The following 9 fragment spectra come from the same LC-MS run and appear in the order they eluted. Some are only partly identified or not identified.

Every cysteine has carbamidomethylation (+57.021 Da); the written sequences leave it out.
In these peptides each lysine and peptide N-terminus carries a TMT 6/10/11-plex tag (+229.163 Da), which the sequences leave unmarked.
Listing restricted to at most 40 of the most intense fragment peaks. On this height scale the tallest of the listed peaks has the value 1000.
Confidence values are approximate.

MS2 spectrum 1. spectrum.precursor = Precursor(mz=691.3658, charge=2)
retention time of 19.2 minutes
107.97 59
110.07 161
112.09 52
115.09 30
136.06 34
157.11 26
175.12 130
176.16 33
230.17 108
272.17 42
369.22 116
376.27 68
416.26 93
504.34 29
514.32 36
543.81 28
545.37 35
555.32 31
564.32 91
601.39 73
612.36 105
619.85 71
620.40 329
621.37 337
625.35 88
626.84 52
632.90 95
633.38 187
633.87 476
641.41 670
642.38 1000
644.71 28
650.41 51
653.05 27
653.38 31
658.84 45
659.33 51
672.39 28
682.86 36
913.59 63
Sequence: RAAS(ph)RDQLR [90%]
Elemental formula: C50[13C]4H98N20[15N]O19P
Fragment matches: 175.12 y1, 416.26 y3, 157.11 y1-H2O, 555.32 b8-H3PO4^2, 642.38 parent-H3PO4^2, 682.86 parent-NH3^2, 112.09 immonium R-NH3, 230.17 cleaved tag

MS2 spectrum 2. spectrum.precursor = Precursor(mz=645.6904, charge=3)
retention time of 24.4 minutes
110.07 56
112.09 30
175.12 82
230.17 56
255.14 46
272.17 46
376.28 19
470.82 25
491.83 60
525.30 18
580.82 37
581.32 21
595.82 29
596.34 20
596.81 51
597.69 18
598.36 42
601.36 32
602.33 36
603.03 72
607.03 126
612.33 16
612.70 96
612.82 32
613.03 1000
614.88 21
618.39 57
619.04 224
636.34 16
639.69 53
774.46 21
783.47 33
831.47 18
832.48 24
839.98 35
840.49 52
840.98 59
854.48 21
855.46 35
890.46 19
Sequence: KAPARPSS(ph)ASATPR [55%]; else KAPARPS(ph)SASATPR [30%]
Too few site-determining ions to place the modification firmly.
Fragment matches for the first candidate: 175.12 y1, 272.17 y2, 602.33 y6, 491.83 b5^2, 255.14 y2-NH3, 618.39 b8-H3PO4^2, 783.47 b12-H3PO4^2, 613.03 parent-H3PO4^3, 639.69 parent-H2O^3, 112.09 immonium R-NH3, 230.17 cleaved tag

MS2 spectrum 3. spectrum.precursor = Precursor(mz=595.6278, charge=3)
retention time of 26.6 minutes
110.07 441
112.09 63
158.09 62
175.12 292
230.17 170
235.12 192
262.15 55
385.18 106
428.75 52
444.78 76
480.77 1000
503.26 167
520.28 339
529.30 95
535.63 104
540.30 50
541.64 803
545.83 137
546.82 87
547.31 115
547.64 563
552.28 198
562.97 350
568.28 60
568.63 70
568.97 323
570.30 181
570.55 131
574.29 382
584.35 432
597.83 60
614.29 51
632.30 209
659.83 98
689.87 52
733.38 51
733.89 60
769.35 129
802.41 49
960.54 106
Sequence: GSSM(ox)GVRNS(ph)PQALR [55%]
Fragment matches: 175.12 y1, 584.35 y5, 158.09 y1-NH3, 540.30 y10-H3PO4^2, 552.28 b9-H3PO4^2, 562.97 parent-H3PO4^3, 574.29 parent-CH4SO^3, 112.09 immonium R-NH3, 230.17 cleaved tag

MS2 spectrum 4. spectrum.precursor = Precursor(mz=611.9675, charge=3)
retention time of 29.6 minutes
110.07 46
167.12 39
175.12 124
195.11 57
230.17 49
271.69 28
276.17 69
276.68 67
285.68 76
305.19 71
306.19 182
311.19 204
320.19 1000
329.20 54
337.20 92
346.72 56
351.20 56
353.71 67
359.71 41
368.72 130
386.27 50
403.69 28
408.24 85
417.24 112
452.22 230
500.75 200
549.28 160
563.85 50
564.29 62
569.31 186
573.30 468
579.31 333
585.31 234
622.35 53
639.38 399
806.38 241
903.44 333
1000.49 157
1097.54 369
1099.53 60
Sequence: RPSS(ph)PPPPSCSSLR [90%]; else RPS(ph)SPPPPSCSSLR [5%]
Too few site-determining ions to place the modification firmly.
Elemental formula: C71[13C]4H126N22[15N]O26PS
Fragment matches for the first candidate: 175.12 y1, 806.38 y7, 403.69 y7^2, 903.44 y8, 452.22 y8^2, 1000.49 y9, 500.75 y9^2, 1097.54 y10, 549.28 y10^2, 386.27 b1, 285.68 b3^2, 276.68 b3-H2O^2, 639.38 b4-H3PO4, 320.19 b4-H3PO4^2, 368.72 b5-H3PO4^2, 417.24 b6-H3PO4^2, 579.31 parent-H3PO4^3, 167.12 PP-CO internal, 195.11 PP internal, 230.17 cleaved tag

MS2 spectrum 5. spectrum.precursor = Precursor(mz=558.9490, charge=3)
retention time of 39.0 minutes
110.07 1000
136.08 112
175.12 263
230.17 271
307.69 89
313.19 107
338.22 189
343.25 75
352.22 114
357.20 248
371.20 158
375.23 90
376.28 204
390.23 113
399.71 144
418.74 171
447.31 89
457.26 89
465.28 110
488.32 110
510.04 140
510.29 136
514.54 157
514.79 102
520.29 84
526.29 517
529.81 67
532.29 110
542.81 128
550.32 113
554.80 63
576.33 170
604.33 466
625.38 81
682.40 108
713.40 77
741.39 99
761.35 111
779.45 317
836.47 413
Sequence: TGS(ph)FHGPGHLSLR [95%]
Elemental formula: C68[13C]4H113N21[15N]O22P
Fragment matches: 175.12 y1, 375.23 y3, 488.32 y4, 625.38 y5, 313.19 y5^2, 682.40 y6, 779.45 y7, 390.23 y7^2, 836.47 y8, 418.74 y8^2, 457.26 b3-H3PO4, 604.33 b4-H3PO4, 741.39 b5-H3PO4, 371.20 b5-H3PO4^2, 399.71 b6-H3PO4^2, 526.29 parent-H3PO4^3, 110.07 immonium H, 230.17 cleaved tag

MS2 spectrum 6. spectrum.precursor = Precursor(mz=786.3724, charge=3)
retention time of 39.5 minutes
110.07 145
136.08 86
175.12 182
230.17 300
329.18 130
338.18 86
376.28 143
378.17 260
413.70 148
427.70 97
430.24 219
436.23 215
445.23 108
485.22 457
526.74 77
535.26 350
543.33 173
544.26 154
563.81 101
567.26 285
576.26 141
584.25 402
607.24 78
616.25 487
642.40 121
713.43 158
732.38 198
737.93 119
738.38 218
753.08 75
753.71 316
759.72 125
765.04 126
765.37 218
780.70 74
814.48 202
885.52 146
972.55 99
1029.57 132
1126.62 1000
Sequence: S(ph)RSDVDM(ox)DPGSATAVLGPTR [60%]; else SRS(ph)DVDM(ox)DPGSATAVLGPTR [40%]
Too few site-determining ions to place the modification firmly.
Fragment matches for the first candidate: 175.12 y1, 430.24 y4, 543.33 y5, 642.40 y6, 713.43 y7, 814.48 y8, 885.52 y9, 972.55 y10, 1029.57 y11, 1126.62 y12, 563.81 y12^2, 378.17 b4^2, 427.70 b5^2, 485.22 b6^2, 616.25 b8^2, 535.26 b2-H2O, 329.18 b4-H3PO4^2, 436.23 b6-H3PO4^2, 567.26 b8-H3PO4^2, 607.24 b8-H2O^2, 753.71 parent-H3PO4^3, 765.04 parent-CH4SO^3, 780.70 parent-NH3^3, 230.17 cleaved tag, 765.37 parent-CH4SO^3 isotope

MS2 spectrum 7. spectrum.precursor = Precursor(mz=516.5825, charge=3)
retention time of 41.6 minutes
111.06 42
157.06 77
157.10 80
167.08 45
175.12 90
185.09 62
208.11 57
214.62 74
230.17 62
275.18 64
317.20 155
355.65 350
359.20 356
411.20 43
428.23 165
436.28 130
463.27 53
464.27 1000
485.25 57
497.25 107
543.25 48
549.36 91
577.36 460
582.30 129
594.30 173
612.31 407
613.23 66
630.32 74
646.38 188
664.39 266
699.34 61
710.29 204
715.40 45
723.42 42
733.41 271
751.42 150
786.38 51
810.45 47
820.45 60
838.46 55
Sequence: SFISSSPSS(ph)PSR [98%]
Elemental formula: C60[13C]4H104N16[15N]O25P
Fragment matches: 175.12 y1, 359.20 y3, 613.23 y5, 710.29 y6, 355.65 y6^2, 317.20 b1, 464.27 b2, 577.36 b3, 664.39 b4, 751.42 b5, 428.23 y4-H3PO4, 214.62 y4-H3PO4^2, 612.31 y6-H3PO4, 699.34 y7-H3PO4, 786.38 y8-H3PO4, 646.38 b4-H2O, 733.41 b5-H2O, 820.45 b6-H2O, 436.28 a2, 549.36 a3, 723.42 a5, 157.10 SP-CO internal, 167.08 SP-H2O internal, 185.09 SP internal, 230.17 cleaved tag

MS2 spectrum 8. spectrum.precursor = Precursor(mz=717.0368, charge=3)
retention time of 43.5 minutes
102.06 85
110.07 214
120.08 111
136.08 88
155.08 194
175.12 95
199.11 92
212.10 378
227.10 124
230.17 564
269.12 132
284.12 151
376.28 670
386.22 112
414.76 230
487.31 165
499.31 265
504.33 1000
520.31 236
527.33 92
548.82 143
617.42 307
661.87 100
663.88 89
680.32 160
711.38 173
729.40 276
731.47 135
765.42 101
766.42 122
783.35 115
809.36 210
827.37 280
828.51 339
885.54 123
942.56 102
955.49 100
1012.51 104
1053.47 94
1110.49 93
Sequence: SS(ph)ITEPEGPGGPNIQK [70%]; else S(ph)SITEPEGPGGPNIQK [30%]
Too few site-determining ions to place the modification firmly.
Fragment matches for the first candidate: 376.28 y1, 504.33 y2, 617.42 y3, 731.47 y4, 828.51 y5, 414.76 y5^2, 885.54 y6, 942.56 y7, 520.31 y8^2, 548.82 y9^2, 661.87 y11^2, 827.37 b5, 1053.47 b7, 1110.49 b8, 487.31 y2-NH3, 386.22 b2-H3PO4, 499.31 b3-H3PO4, 680.32 b4-H2O, 729.40 b5-H3PO4, 809.36 b5-H2O, 955.49 b7-H3PO4, 1012.51 b8-H3PO4, 155.08 GP internal, 199.11 EP-CO internal, 212.10 PN internal, 227.10 EP internal, 269.12 GPN internal, 284.12 PEG internal, 102.06 immonium E, 230.17 cleaved tag

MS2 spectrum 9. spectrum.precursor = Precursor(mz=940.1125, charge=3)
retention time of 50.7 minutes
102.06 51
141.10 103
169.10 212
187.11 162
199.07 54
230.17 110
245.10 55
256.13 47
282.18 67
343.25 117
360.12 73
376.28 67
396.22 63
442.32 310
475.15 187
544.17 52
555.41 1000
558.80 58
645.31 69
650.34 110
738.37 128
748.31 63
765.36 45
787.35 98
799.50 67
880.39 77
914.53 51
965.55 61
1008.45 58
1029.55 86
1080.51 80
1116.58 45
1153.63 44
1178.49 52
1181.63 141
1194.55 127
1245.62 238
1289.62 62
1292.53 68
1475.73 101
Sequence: LVLPM(ox)DDSEPALNSLDDTRHS(ph)PA [95%]
Elemental formula: C113[13C]4H190N30[15N]O45PS
Fragment matches: 187.11 y2, 748.31 y6, 1178.49 y10, 1292.53 y11, 787.35 y14^2, 343.25 b1, 442.32 b2, 555.41 b3, 799.50 b5, 914.53 b6, 1029.55 b7, 1116.58 b8, 1245.62 b9, 169.10 y2-H2O, 256.13 y3-H3PO4, 650.34 y6-H3PO4, 765.36 y7-H3PO4, 880.39 y8-H3PO4, 1080.51 y10-H3PO4, 1194.55 y11-H3PO4, 1475.73 y14-H3PO4, 738.37 y14-H3PO4^2, 965.55 b7-CH4SO, 1181.63 b9-CH4SO, 245.10 PM(ox) internal, 282.18 PAL internal, 360.12 PM(ox)D internal, 396.22 PALN internal, 475.15 PM(ox)DD internal, 102.06 immonium E, 230.17 cleaved tag

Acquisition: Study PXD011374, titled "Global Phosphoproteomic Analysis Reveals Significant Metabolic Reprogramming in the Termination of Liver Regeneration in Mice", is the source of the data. Sample species: Mus musculus. Cleavage enzyme: trypsin. Setup: Q Exactive Plus, HCD.